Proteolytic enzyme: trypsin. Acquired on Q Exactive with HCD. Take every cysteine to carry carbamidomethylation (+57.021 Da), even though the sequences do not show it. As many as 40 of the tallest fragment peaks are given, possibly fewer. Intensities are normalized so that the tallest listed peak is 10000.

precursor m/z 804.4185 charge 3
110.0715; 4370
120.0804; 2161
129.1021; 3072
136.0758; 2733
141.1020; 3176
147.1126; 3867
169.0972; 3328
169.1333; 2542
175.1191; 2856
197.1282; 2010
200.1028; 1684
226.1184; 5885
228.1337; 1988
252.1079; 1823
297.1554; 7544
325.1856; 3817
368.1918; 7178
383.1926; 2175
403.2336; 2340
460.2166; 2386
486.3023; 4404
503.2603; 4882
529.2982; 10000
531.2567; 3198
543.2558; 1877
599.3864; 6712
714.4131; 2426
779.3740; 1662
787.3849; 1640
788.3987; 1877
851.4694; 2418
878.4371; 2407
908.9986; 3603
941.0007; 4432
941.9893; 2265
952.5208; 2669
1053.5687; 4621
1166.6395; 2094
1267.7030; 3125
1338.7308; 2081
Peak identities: y1 +R = 175.1191, y4 +PTL = 486.3023, y5 +L = 599.3864, y6 +D = 714.4131, y7 +H = 851.4694, y8 +T = 952.5208, y9 +T = 1053.5687, y10 +I = 1166.6395, y11 +T = 1267.7030, y12 +A = 1338.7308, y17++ = 941.0007, b2 +AP = 169.0972, b3 +Q = 297.1554, b4 +A = 368.1918, b5 +Y = 531.2567, y17-CH4SO++ = 908.9986, a2 = 141.1020, a5 = 503.2603, int PV-CO = 169.1333, int PV = 197.1282, int QA = 200.1028, int PQ = 226.1184, int VQ = 228.1337, int PVQ = 325.1856, int PQAY = 460.2166, int PVQAM(+15.99) = 543.2558, H immonium = 110.0715, Y immonium = 136.0758
Ranked matches:
* APQAYPVQAM(+15.99)ATITTHDLPTLR: 99%
Mods: oxidation on M10 | Chemical formula: C106H171N29O33S | Matched intensity: 74% | Measured neutral mass: 2410.234 Da | Stretches of unproven order: A1-P2, P6-M10, P19-L21